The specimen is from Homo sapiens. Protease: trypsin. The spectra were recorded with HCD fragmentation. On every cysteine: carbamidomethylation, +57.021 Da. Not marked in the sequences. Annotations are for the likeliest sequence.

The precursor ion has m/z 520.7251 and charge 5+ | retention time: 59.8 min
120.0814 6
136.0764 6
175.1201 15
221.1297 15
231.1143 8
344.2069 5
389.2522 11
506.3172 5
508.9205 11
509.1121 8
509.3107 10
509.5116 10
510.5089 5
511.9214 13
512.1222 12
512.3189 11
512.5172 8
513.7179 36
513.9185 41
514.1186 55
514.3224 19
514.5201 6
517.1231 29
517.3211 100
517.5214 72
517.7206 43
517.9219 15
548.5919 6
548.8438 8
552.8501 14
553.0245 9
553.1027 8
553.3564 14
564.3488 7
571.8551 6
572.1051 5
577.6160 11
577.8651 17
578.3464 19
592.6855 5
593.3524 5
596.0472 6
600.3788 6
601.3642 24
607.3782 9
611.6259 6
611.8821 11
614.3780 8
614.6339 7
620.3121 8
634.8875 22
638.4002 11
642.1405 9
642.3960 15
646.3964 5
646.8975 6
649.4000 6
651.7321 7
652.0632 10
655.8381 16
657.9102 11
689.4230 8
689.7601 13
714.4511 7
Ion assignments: y1 +R at 175.12; y3 +TI at 389.25; y13 3+ at 553.02; y15 3+ +QQ at 638.40; b5 2+ at 344.21; b9 2+ at 578.35; b10 2+ +L at 634.89; y9-NH3 2+ at 601.36; y10-NH3 2+ at 657.91; y11-NH3 2+ at 714.45; p-H2O 5+ at 517.12; p-NH3 5+ at 517.32; Imm-F at 120.08; Imm-Y at 136.08; p-NH3 5+ isotope at 517.52; p-NH3 5+ 2nd isotope at 517.72; p-NH3 5+ 3rd isotope at 517.92; y13 3+ isotope at 553.36
Best candidate: QFVRRQQVLLLYRRILQTIR
Reliability: high
Elemental formula: C118H203N39O27
Precursor error: +6.9 ppm
Protein match: LYR motif-containing protein 2 (LYRM2, Q9NU23)
Protein's organism: Homo sapiens
Observed mass: 2598.589 Da
Order not shown by the fragments: Q1-R5, V8-L9, L11-Q17, T18-I19